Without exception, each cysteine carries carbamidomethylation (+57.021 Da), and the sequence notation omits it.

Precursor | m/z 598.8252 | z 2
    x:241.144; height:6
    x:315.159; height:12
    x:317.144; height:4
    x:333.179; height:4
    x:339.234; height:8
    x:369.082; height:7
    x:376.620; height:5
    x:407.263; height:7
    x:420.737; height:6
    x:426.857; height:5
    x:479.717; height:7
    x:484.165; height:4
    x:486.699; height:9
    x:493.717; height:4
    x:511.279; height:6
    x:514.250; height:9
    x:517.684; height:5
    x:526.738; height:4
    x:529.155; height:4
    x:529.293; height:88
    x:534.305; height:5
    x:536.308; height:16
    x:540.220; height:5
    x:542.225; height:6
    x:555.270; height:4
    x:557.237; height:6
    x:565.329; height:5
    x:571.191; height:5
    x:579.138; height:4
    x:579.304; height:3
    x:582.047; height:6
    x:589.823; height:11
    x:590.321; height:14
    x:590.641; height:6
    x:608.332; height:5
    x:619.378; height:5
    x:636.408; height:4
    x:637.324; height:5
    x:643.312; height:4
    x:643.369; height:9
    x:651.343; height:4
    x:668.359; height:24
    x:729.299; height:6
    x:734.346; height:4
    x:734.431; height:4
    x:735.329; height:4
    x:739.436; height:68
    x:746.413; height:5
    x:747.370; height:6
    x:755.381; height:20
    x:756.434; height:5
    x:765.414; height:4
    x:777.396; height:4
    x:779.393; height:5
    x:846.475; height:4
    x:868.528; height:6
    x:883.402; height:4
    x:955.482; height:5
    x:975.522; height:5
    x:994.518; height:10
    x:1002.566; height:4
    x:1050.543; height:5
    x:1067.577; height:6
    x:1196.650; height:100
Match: EAEKPIPVEGK
Estimated confidence: 99%
Alternative assignments: n/a
Modifications: none
Theoretical neutral mass: 1195.6449 Da
Backbone bonds with an ion: 7 of 10
Observed mass: 1195.636 Da
Order taken from the database: A2-K4, E9-G10
Peak labels:
y3	333.179
y5	529.293
y7	739.436
y10++	534.305
b5	555.270
b6	668.359
b7	765.414
b10	1050.543
y5-H2O	511.279
b6-NH3	651.343
b8-H2O	846.475
b9-H2O	975.522
precursor-H2O++	589.823
precursor-NH3++	590.321
precursor	1196.650
PIPV internal	407.263
PIPVE internal	536.308

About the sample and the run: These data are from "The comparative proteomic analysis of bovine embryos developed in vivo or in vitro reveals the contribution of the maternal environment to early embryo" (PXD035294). Taxon: Bos taurus. The enzyme used for digestion was trypsin. For these measurements the instrument was timsTOF.